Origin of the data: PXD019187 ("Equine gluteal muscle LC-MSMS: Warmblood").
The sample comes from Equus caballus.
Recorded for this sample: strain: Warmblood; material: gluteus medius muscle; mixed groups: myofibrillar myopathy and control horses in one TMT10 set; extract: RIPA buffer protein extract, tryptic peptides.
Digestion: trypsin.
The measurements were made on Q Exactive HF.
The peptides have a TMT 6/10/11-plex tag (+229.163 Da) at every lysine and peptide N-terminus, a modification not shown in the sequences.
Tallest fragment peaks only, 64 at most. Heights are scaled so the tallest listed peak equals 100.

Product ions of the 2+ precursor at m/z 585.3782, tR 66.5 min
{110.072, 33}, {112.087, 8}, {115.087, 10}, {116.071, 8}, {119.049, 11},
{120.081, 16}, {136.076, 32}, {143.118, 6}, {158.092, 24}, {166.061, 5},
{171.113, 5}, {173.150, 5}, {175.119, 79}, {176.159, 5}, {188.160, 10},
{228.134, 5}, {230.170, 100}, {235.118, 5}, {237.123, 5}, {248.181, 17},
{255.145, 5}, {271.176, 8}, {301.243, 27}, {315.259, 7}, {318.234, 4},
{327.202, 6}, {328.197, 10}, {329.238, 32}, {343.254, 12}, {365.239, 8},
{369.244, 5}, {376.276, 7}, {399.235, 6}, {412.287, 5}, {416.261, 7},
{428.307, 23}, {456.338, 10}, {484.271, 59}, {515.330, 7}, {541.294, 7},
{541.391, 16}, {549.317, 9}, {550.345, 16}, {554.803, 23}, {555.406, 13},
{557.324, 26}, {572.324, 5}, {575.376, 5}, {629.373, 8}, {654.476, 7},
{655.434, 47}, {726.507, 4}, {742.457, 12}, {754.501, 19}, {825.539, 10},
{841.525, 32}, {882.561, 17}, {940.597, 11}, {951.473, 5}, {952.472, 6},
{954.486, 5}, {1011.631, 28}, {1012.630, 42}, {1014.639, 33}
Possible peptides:
#1 VVLNVAGLR (confidence 99%)
Theoretical neutral mass: 1168.7495 Da; Precursor mass error: -6.5 ppm; Explained intensity: 49%; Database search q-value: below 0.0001; Observed mass: 1168.742 Da
What each peak is: 112.087 R-NH3 immonium, 158.092 y1-NH3+, 175.119 y1+, 228.134 int(VAG), 230.170 intact tag, 271.176 y2-NH3+, 301.243 a1+, 327.202 int(VLN), 328.197 y3-NH3+, 329.238 b1+, 399.235 y4-NH3+, 416.261 y4+, 428.307 b2+, 515.330 y5+, 541.391 b3+, 629.373 y6+, 655.434 b4+, 726.507 a5+, 742.457 y7+, 754.501 b5+, 825.539 b6+, 841.525 y8+, 882.561 b7+